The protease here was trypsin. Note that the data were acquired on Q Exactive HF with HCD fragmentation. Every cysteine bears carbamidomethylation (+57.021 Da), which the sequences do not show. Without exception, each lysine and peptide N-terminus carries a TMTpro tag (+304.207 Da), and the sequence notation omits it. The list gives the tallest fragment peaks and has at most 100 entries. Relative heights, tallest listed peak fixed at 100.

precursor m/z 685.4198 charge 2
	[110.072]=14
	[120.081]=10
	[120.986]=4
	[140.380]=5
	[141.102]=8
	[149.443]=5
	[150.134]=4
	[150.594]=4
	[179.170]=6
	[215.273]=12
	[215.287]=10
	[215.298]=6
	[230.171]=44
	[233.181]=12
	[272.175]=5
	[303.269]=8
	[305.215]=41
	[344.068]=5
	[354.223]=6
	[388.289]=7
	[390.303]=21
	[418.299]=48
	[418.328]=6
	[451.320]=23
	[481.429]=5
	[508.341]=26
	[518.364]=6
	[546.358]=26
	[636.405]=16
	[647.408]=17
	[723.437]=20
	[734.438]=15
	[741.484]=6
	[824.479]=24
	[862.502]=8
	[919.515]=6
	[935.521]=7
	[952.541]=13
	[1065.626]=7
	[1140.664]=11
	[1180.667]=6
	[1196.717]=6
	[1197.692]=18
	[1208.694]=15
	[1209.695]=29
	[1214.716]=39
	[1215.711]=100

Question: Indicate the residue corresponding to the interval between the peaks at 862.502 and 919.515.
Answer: The residue mass of glycine (G) is 57.021, which matches the gap of 57.013.

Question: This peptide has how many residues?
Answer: A total of 7 residues.

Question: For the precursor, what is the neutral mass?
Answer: Multiplying (m/z − 1.00728) by 2 gives a neutral mass of 1368.825 Da.

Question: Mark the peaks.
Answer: 418.299 b1 | 305.215 cleaved tag | 546.358 b2 | 508.341 y2 | 824.479 y5 | 451.320 y1 | 390.303 a1 | 723.437 y4 | 647.408 b3 | 636.405 y3 | 734.438 b4 | 952.541 y6 | 862.502 b5 | 935.521 y6-NH3 | 518.364 a2 | 919.515 b6

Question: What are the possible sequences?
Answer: LQTSQGK (prob. 0.99)

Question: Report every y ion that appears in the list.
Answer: y1, y2, y3, y4, y5 and y6.

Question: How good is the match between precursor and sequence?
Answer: Since the calculated m/z is 685.4184, the error works out to +2.1 ppm.